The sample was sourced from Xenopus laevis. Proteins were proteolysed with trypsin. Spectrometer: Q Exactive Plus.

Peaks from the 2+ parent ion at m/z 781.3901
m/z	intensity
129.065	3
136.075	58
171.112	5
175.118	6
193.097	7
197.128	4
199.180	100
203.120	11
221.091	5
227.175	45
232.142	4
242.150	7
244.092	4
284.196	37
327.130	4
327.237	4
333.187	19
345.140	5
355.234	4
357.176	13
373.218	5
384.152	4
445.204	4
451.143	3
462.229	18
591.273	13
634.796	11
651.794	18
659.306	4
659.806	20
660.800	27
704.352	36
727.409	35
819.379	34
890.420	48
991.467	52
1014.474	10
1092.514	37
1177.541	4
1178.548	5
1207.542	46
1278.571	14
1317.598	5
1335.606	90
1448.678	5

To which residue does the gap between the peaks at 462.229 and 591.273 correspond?
The match is glutamate (E): gap 129.044, residue mass 129.043.

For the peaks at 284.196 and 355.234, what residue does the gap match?
It works out to 71.038, which fits alanine (A) (residue mass 71.037).

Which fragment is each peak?
175.118 y1 +R; 232.142 y2 +G; 333.187 y3 +T; 462.229 y4 +E; 591.273 y5 +E; 704.352 y6 +L; 819.379 y7 +D; 890.420 y8 +A; 991.467 y9 +T; 1092.514 y10 +T; 1207.542 y11 +D; 1278.571 y12 +A; 1335.606 y13 +G; 1448.678 y14 +L; 227.175 b2 +IL; 284.196 b3 +G; 355.234 b4 +A; 445.204 y4-NH3; 1317.598 y13-H2O; 199.180 a2; 327.237 a4; 129.065 int(GA); 171.112 int(LG); 242.150 int(LGA); 244.092 int(GAD); 345.140 int(GADT); 357.176 int(LGAD)

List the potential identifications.
ILGADTTADLEETGR (prob. 0.99)

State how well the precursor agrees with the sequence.
A theoretical m/z of 781.3888 puts the error at +1.6 ppm.

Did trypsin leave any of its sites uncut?
None present.